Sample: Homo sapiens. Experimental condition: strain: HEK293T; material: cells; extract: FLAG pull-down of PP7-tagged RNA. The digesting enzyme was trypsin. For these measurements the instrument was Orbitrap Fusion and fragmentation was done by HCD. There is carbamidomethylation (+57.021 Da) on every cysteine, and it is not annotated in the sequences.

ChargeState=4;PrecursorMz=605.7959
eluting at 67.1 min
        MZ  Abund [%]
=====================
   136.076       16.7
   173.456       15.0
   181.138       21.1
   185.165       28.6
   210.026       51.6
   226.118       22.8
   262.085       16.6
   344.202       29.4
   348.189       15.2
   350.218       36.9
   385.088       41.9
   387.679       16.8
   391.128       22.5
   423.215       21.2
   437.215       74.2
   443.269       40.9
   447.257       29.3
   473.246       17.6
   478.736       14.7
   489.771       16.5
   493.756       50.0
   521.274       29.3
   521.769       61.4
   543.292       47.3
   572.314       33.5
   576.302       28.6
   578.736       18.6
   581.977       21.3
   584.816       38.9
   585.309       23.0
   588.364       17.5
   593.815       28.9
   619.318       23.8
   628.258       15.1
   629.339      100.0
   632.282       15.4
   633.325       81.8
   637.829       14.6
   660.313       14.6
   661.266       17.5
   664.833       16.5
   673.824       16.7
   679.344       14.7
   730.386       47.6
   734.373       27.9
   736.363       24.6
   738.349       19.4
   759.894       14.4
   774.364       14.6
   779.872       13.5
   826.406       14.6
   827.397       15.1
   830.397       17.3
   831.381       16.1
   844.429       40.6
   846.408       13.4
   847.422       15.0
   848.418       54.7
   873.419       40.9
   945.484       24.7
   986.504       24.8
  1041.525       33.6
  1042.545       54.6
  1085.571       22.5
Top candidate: VLHEAEGHIVTCETNTGEVYR[Label:13C(6)]
Match confidence: 99%
Alternatives: nothing close
Monoisotopic mass: 2419.1534 Da | Mass error: +0.5 ppm | Backbone bonds with an ion: 16 of 20 | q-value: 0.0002 | Protein: Small nuclear ribonucleoprotein Sm D3 (SNRPD3, P62318) | Location: 9-29 | Taxon: Homo sapiens
Fragment assignments: 136.076: imm Y; 181.138: y1; 185.165: a2; 262.085: int TC; 344.202: y2; 350.218: b3; 391.128: int TCE; 437.215: b8^2+; 443.269: y3; 473.246: y8^2+; 493.756: b9^2+; 543.292: b10^2+; 572.314: y4; 584.816: b11-H2O^2+; 593.815: b11^2+; 629.339: y5; 664.833: b12-H2O^2+; 673.824: b12^2+; 679.344: b6; 730.386: y6; 736.363: b7; 738.349: b13^2+; 774.364: y13^2+; 779.872: b14-H2O^2+; 826.406: y7-H2O; 827.397: y7-NH3; 844.429: y7; 873.419: b8; 945.484: y8; 986.504: b9; 1085.571: b10